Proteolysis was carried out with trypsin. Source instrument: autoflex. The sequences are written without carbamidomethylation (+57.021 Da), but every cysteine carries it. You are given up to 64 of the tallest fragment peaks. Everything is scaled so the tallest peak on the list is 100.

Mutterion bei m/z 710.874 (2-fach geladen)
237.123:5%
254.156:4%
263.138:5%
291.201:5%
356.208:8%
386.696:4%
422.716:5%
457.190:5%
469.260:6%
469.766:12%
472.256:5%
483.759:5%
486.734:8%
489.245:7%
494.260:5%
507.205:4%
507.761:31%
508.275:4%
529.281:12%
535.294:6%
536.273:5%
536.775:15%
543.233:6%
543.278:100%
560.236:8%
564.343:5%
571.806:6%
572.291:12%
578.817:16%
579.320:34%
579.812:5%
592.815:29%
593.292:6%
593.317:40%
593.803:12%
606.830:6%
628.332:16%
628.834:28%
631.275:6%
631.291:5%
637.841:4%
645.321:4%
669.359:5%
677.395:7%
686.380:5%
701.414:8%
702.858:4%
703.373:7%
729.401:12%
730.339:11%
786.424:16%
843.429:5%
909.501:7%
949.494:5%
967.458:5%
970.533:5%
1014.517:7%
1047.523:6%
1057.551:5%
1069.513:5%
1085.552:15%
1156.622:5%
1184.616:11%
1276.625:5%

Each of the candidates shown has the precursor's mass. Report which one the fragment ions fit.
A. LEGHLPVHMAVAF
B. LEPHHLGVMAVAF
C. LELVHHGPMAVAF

C

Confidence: 0.99
Ion assignments: 237.123 [y2] | 507.761 [b9++] | 543.278 [b10++] | 592.815 [b11++] | 593.317 [b11++ iso1] | 628.332 [b12++] | 645.321 [y12-H2O++] | 729.401 [b6] | 786.424 [b7] | 1014.517 [b9] | 1057.551 [a10] | 1085.552 [b10] | 1156.622 [a11] | 1184.616 [b11]